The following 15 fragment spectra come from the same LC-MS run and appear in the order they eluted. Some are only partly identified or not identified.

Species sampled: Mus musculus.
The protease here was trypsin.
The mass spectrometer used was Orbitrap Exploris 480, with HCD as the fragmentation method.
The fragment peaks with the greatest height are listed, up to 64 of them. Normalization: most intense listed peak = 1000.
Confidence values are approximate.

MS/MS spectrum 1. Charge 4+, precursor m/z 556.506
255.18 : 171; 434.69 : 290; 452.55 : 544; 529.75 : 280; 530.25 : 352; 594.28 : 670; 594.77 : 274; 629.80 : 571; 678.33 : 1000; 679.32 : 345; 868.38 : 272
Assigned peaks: 529.75 -> y10^2, 594.28 -> y11^2, 629.80 -> y12^2, 678.33 -> y13^2, 452.55 -> y13^3, 868.38 -> b8, 434.69 -> b8^2, 530.25 -> y10^2+i
Best match: KDEHESAAPAEGEGGSDRQPR, tentative, 60%
Observed mass: 2221.995 Da

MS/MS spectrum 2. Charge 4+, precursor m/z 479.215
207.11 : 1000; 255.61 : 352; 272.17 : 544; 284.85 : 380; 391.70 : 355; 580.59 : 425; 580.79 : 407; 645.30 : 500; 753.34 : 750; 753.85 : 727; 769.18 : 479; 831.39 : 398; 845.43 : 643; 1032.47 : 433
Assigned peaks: 272.17 -> y2, 1032.47 -> y9, 580.79 -> y10^2, 645.30 -> y11^2, 753.34 -> y13^2, 580.59 -> b16^3
Best match: SSSFSEEKGESDDEKPR, good, 90%
Mods: none
Share of listed intensity explained: 41%
Bond coverage: 6 of 16
Protein: Apoptotic chromatin condensation inducer in the nucleus (Acin1, Q9JIX8)
Taxon: Mus musculus
Observed mass: 1912.831 Da
Order not shown by the fragments: S1-F4, S5-E6, G9-K15

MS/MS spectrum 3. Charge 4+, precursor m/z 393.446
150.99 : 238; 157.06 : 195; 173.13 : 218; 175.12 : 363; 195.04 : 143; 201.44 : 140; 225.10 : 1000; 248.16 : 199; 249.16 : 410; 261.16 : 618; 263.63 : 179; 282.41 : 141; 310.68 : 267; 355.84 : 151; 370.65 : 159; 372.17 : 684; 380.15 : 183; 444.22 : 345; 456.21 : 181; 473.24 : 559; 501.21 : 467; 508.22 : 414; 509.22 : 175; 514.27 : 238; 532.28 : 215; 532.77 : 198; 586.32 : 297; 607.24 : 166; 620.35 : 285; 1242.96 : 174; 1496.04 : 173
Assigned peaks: 261.16 -> y2, 473.24 -> y4, 586.32 -> y5, 225.10 -> b2, 372.17 -> b3, 501.21 -> b4, 456.21 -> y4-17
Best match: SHFEANNGKLPDNK, good, 90%
Mods: none
Share of listed intensity explained: 41%
Bond coverage: 6 of 13
Protein: Leucine--tRNA ligase, cytoplasmic (Lars1, Q8BMJ2)
Taxon: Mus musculus
Observed mass: 1569.755 Da
Order not shown by the fragments: S1-H2, A5-K9, P11-D12, N13-K14

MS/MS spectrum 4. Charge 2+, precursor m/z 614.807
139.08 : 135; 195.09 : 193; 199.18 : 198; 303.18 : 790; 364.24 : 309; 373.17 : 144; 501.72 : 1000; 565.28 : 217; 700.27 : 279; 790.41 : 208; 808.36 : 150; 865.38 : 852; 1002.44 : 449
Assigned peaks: 303.18 -> y2, 565.28 -> y4, 808.36 -> y6, 865.38 -> y7, 1002.44 -> y8, 501.72 -> y8^2, 364.24 -> b3, 199.18 -> a2, 195.09 -> internal-HG
Best match: IIHGQDFDQR, firm, 99%
Mods: none
Share of listed intensity explained: 84%
Bond coverage: 5 of 9
Protein: Guanine nucleotide-binding protein subunit alpha-13 (Gna13, P27601)
Taxon: Mus musculus
Observed mass: 1227.599 Da
Order not shown by the fragments: Q5-D6, F7-D8, Q9-R10

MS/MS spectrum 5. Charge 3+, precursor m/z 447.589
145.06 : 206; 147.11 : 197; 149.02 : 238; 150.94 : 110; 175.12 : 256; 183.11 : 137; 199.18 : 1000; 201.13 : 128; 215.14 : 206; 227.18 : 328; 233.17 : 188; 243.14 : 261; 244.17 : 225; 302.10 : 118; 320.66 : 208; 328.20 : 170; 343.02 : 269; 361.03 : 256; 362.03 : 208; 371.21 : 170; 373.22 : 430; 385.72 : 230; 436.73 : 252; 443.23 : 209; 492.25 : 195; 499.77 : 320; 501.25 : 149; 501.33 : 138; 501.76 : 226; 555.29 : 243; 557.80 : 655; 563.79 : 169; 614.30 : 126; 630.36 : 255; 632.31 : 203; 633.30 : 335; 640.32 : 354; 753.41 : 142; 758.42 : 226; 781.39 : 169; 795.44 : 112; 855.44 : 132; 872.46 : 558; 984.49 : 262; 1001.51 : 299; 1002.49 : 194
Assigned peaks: 373.22 -> y3, 630.36 -> y5, 758.42 -> y6, 872.46 -> y7, 436.73 -> y7^2, 1001.51 -> y8, 557.80 -> y9^2, 227.18 -> b2, 855.44 -> y7-17, 492.25 -> y8-18^2, 199.18 -> a2, 215.14 -> internal-IE-28, 243.14 -> internal-IE
Best match: LIIENQEKPRT, firm, 99%
Mods: none
Share of listed intensity explained: 42%
Bond coverage: 6 of 10
Protein: LYR motif-containing protein 4 (Lyrm4, Q8K215)
Taxon: Mus musculus
Observed mass: 1339.745 Da
Order not shown by the fragments: E7-K8, P9-T11

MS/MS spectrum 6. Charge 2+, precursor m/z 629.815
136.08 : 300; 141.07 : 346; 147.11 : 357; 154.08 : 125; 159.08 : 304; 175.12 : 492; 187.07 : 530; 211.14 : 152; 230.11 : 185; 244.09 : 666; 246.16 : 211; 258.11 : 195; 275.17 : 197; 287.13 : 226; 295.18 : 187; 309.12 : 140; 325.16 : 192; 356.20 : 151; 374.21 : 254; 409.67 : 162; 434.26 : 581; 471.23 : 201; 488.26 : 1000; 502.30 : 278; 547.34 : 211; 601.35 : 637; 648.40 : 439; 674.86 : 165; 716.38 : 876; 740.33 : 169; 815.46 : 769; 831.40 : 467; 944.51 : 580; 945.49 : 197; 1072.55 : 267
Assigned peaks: 147.11 -> y1, 275.17 -> y2, 502.30 -> y4, 716.38 -> y6, 815.46 -> y7, 944.51 -> y8, 1072.55 -> y10, 187.07 -> b2, 244.09 -> b3, 159.08 -> a2, 258.11 -> internal-EGA
Best match: GEGAEVDVNLQK, firm, 99%
Mods: none
Share of listed intensity explained: 41%
Bond coverage: 8 of 11
Protein: AHNAK nucleoprotein (Ahnak, E9Q616)
Taxon: Mus musculus
Observed mass: 1257.615 Da
Order not shown by the fragments: G1-E2, D7-V8, N9-L10

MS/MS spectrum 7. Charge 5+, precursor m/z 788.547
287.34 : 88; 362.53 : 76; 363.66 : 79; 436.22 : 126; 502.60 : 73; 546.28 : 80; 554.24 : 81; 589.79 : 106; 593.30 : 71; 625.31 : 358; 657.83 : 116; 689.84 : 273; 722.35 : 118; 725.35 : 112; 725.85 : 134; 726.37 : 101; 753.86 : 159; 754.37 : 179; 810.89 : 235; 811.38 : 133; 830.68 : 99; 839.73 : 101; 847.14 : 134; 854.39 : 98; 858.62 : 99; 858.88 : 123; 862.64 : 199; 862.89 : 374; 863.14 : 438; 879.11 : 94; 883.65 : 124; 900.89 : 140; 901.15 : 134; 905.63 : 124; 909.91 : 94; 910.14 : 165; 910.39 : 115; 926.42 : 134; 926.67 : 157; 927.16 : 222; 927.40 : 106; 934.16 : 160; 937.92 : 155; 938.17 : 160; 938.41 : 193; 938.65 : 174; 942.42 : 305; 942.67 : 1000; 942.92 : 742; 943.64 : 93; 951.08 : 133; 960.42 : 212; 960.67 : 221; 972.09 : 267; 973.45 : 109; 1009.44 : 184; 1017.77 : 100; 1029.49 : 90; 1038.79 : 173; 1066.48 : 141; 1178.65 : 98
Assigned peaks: 436.22 -> y4, 546.28 -> y10^2, 589.79 -> y11^2, 625.31 -> y12^2, 689.84 -> y13^2, 725.35 -> y14^2, 753.86 -> y15^2, 810.89 -> y16^2, 972.09 -> y27^3, 1038.79 -> y29^3, 363.66 -> b7^2, 830.68 -> b23^3, 657.83 -> y13-64^2, 900.89 -> b17-17^2, 725.85 -> y14^2+i, 754.37 -> y15^2+i
Best match: TAMSTPHVAEPAENEHDEQDENGAEASAELRADAM(+15.99)AK, good, 90%
Mods: oxidation on M35
Share of listed intensity explained: 25%
Bond coverage: 11 of 36
Protein: Moesin (Msn, P26041)
Taxon: Mus musculus
Observed mass: 3937.699 Da
Order not shown by the fragments: T1-H7, A9-E10, P11-E21, A28-D33, A34-K37

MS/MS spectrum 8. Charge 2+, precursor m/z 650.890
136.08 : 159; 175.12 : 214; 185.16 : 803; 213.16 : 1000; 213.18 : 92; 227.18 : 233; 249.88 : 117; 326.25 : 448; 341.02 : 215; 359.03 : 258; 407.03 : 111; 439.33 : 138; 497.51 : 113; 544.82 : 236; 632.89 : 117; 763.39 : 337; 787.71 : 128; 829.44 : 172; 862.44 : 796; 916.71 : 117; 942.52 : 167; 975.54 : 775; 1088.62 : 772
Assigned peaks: 763.39 -> y6, 862.44 -> y7, 975.54 -> y8, 1088.62 -> y9, 544.82 -> y9^2, 213.16 -> b2, 326.25 -> b3, 439.33 -> b4, 185.16 -> a2, 227.18 -> internal-IL
Best match: LVILVETEKEK, good, 90%
Mods: none
Share of listed intensity explained: 74%
Bond coverage: 4 of 10
Protein: Phosphatidylinositol 3,4,5-trisphosphate 5-phosphatase 1 (Inpp5d, Q9ES52)
Taxon: Mus musculus
Observed mass: 1299.765 Da
Order not shown by the fragments: L1-V2, E6-K11

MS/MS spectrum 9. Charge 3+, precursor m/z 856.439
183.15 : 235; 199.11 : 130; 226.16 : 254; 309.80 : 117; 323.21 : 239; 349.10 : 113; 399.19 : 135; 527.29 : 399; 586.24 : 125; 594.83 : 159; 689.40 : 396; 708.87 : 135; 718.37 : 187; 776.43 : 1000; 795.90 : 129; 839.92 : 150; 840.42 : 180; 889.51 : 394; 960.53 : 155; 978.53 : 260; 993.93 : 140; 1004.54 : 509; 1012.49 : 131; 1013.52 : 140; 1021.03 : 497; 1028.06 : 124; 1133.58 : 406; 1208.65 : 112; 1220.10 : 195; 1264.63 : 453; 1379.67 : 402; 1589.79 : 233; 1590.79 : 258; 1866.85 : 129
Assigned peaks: 689.40 -> y7, 776.43 -> y8, 889.51 -> y9, 1004.54 -> y10, 1133.58 -> y11, 1264.63 -> y12, 1379.67 -> y13, 1589.79 -> y15, 1021.03 -> y19^2, 1220.10 -> y23^2, 226.16 -> b2, 527.29 -> b5, 978.53 -> b9, 594.83 -> b11^2, 839.92 -> b15^2, 960.53 -> b9-18, 708.87 -> b13-18^2, 199.11 -> internal-PT, 323.21 -> internal-PPK, 399.19 -> internal-PTEA, 840.42 -> b15^2+i, 1590.79 -> y15+i
Best match: KPTEAPPKEPLDMEDLSSGLGVTR, good, 90%
Mods: none
Share of listed intensity explained: 80%
Bond coverage: 11 of 23
Protein: Isoform Short of H-2 class II histocompatibility antigen gamma chain (Cd74, P04441-2)
Taxon: Mus musculus
Observed mass: 2566.295 Da
Order not shown by the fragments: T3-A5, P6-E9, P10-L11, S18-R24

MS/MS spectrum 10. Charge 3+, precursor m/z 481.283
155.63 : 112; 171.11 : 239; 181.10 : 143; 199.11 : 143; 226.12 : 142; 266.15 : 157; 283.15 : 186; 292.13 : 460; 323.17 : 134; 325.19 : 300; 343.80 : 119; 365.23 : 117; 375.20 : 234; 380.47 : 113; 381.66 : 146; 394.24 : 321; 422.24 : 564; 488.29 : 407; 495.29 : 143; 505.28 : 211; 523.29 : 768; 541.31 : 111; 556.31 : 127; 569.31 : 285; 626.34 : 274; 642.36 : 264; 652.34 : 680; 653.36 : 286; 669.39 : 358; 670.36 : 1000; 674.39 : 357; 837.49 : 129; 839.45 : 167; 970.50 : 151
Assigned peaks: 375.20 -> y3, 488.29 -> y4, 674.39 -> y6, 556.31 -> b5, 669.39 -> b6, 226.12 -> b2-17, 837.49 -> b8-18
Best match: KNLEAIVSVIAER, good, 90%
Mods: none
Share of listed intensity explained: 19%
Bond coverage: 5 of 12
Protein: Polyunsaturated fatty acid 5-lipoxygenase (Alox5, P48999)
Taxon: Mus musculus
Observed mass: 1440.827 Da
Order not shown by the fragments: K1-A5, S8-V9, A11-R13

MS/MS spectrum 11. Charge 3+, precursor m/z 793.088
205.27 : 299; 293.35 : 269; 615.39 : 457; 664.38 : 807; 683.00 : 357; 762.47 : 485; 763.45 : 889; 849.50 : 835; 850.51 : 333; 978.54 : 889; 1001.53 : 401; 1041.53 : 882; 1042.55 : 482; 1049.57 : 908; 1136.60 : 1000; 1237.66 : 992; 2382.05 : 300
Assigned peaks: 615.39 -> y5, 762.47 -> y6, 849.50 -> y7, 978.54 -> y8, 1049.57 -> y9, 1136.60 -> y10, 1237.66 -> y11, 664.38 -> b7, 763.45 -> b8, 1041.53 -> b10
Best match: GTHGVIVVYDVTSAESFVNVKR, good, 90%
Mods: none
Share of listed intensity explained: 77%
Bond coverage: 10 of 21
Protein: Ras-related protein Rab-35 (Rab35, Q6PHN9)
Taxon: Mus musculus
Observed mass: 2376.242 Da
Order not shown by the fragments: G1-V7, Y9-D10, V18-R22

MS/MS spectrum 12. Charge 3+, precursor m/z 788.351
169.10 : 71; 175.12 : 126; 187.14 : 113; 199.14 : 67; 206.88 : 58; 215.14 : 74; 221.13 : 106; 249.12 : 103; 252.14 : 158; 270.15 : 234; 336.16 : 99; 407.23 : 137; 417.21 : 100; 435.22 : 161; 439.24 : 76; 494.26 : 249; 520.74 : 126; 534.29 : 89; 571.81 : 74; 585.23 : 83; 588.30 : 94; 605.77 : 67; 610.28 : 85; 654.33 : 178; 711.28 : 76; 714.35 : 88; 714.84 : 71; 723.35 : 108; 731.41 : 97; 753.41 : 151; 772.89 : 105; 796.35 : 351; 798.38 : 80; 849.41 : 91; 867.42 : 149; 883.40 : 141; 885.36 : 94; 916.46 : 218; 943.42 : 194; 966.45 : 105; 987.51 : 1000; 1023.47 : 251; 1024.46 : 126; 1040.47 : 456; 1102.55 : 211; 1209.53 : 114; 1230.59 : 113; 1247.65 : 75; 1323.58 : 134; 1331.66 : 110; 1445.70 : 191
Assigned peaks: 610.28 -> y5, 796.35 -> y7, 943.42 -> y8, 1040.47 -> y9, 520.74 -> y9^2, 215.14 -> b2, 439.24 -> b4, 966.45 -> b9, 1023.47 -> b10, 1209.53 -> b11, 1323.58 -> b12, 187.14 -> a2
Best match: TISHPPDMSGWNPFGEDNFSK, good, 90%
Mods: none
Share of listed intensity explained: 27%
Bond coverage: 9 of 20
Protein: BMP-2-inducible protein kinase (Bmp2k, Q91Z96)
Taxon: Mus musculus
Observed mass: 2362.031 Da
Order not shown by the fragments: T1-I2, S3-H4, P5-S9, G15-E16, D17-K21
Probably mixed in: VSTFVVSTVNTQDPHVNAFFR, 3+, precursor 789.07. Ions: 175.12 -> y1, 435.22 -> b4, 753.41 -> y6, 1102.55 -> y9, 1445.70 -> y12

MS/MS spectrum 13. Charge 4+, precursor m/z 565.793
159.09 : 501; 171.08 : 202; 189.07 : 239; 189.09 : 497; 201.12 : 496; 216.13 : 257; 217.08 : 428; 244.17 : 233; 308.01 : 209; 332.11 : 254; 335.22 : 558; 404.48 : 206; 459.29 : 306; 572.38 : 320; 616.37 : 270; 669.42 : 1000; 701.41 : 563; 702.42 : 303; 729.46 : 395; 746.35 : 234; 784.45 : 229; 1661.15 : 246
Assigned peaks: 244.17 -> y2, 459.29 -> y4, 572.38 -> y5, 669.42 -> y6, 335.22 -> y6^2, 784.45 -> y7, 217.08 -> b2, 332.11 -> b3, 189.09 -> a2, 201.12 -> internal-LS, 216.13 -> internal-SK, 159.09 -> Imm-W
Best match: SEDINKFDWLDLDPLSKPK, good, 90%
Mods: none
Share of listed intensity explained: 64%
Bond coverage: 7 of 18
Protein: Phosphatidylinositol 4-phosphate 3-kinase C2 domain-containing subunit alpha (Pik3c2a, Q61194)
Taxon: Mus musculus
Observed mass: 2259.143 Da
Order not shown by the fragments: S1-E2, I4-L12, S16-K17, P18-K19

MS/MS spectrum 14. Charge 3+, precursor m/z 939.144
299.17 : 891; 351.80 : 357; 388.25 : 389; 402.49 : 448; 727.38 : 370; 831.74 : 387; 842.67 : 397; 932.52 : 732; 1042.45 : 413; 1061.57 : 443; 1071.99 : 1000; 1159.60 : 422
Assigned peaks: 388.25 -> y3, 932.52 -> y9, 1061.57 -> y10, 299.17 -> b3
Best match: LGQIVADAGHSFQEMAVEGGIM(+15.99)GIQIK, tentative, 60%
Observed mass: 2814.410 Da

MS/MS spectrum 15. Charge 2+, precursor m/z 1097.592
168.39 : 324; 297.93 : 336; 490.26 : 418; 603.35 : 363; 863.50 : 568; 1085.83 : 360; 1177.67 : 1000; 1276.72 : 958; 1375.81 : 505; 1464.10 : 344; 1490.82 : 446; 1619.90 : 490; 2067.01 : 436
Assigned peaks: 490.26 -> y4, 603.35 -> y5, 863.50 -> y7, 1177.67 -> y10, 1276.72 -> y11, 1375.81 -> y12, 1490.82 -> y13, 1619.90 -> y14
Best match: KFAEVEDVVNSILFLLSDR, good, 90%
Mods: none
Share of listed intensity explained: 73%
Bond coverage: 8 of 18
Protein: Carbonyl reductase [NADPH] 2 (Cbr2, P08074)
Taxon: Mus musculus
Observed mass: 2193.169 Da
Order not shown by the fragments: K1-V5, N10-I12, L13-F14, L16-R19